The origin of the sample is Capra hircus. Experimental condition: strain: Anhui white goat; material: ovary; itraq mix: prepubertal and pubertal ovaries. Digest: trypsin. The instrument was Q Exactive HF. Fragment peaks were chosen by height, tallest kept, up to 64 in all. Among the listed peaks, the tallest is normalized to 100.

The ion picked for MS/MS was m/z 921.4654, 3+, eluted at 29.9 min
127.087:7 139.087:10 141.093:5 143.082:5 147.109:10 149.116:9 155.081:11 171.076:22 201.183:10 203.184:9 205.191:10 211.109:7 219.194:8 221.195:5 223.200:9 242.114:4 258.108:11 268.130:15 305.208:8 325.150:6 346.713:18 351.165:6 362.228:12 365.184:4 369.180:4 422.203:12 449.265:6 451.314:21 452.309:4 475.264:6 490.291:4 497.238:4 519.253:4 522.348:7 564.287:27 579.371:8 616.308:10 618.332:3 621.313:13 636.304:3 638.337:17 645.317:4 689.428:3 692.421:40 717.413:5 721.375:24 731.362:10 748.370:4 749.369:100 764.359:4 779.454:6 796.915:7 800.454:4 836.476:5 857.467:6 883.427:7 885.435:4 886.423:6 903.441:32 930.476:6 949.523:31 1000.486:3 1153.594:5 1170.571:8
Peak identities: b5 = 749.369 | y4 = 692.421 | b7 = 903.441 | y7 = 949.523 | b3 = 564.287 | a5 = 721.375 | int P(ox)G = 171.076 | y1 = 451.314 | y4 2+ = 346.713 | int GPP(ox) = 268.130 | b4 = 621.313 | int PGPP(ox)G = 422.203 | b1 = 362.228 | int PG = 155.081 | int P(ox)GS = 258.108 | b5-H2O = 731.362 | b10 = 1170.571 | y3 = 579.371 | y2 = 522.348 | y14 2+ = 796.915 | int PG-CO = 127.087 | int PP(ox) = 211.109 | y7 2+ = 475.264 | int GPP(ox)G = 325.150 | b2 = 449.265 | y5 = 779.454 | y17 2+ = 930.476 | b7-NH3 = 886.423 | int P(ox)G-CO = 143.082 | y9 = 1153.594 | y6 = 836.476 | y13 2+ = 748.370 | int P(ox)GA = 242.114 | int PGPP(ox)GP = 519.253 | b7-H2O = 885.435 | b8 = 1000.486
Peptide call: (itraq8)-GSDGQPGPP(ox)GPP(ox)GTAGFP(ox)GSP(ox)GAK(itraq8), medium
Precursor neutral mass: 2761.374 Da